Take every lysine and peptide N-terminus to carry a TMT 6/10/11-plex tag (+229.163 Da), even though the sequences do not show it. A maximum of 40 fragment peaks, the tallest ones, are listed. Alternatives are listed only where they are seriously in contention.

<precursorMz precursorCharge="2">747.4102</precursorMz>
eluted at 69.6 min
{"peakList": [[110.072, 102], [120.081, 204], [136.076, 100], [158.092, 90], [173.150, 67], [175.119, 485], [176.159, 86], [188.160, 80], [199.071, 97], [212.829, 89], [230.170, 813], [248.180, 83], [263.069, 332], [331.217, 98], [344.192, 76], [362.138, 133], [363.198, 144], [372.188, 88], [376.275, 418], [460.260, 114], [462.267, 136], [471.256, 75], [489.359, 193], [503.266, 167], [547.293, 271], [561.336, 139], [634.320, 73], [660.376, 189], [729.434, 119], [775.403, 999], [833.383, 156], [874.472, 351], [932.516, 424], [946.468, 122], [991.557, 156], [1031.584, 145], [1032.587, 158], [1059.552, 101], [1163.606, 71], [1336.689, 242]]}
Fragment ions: imm. F 120.081; y1-NH3 158.092; y1 175.119; tag ion 230.170; b1 331.217; b3 503.266; b6 833.383; b7 946.468; y8 991.557; b8 1059.552; y10 1163.606
Proposed peptides:
1. TGDQDSILFIR (confident)
Modifications: only the fixed ones
Chemical formula: C63[13C]4H109N16[15N]O21
Calculated mass: 1492.8088 Da
Mass error: -2.0 ppm
Intensity explained: 31%
Bonds covered: 6 of 10
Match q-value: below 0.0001
Protein: Myosin-binding protein H (MYBPH, F6VIP2)
Position in protein: 266-276
Organism: Equus caballus
Precursor neutral mass: 1492.806 Da
Residues whose order the peaks leave open: G2-D3, Q4-S6, F9-I10
Probable co-eluting peptide: TESIDVM[+15.9949]DAVGSNIVVSTR (3+, m/z 746.72): y3 363.198; b2 460.260; y4 462.267; b3 547.293; y5 561.336; b4 660.376; b5 775.403; b6 874.472; y9 932.516; y10 1031.584

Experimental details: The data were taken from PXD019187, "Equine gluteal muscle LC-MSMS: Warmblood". The sample was prepared from Equus caballus. Sample details: strain: Warmblood; material: gluteus medius muscle; mixed groups: myofibrillar myopathy and control horses in one TMT10 set; extract: RIPA buffer protein extract, tryptic peptides. Digest: trypsin. Source instrument: Q Exactive HF.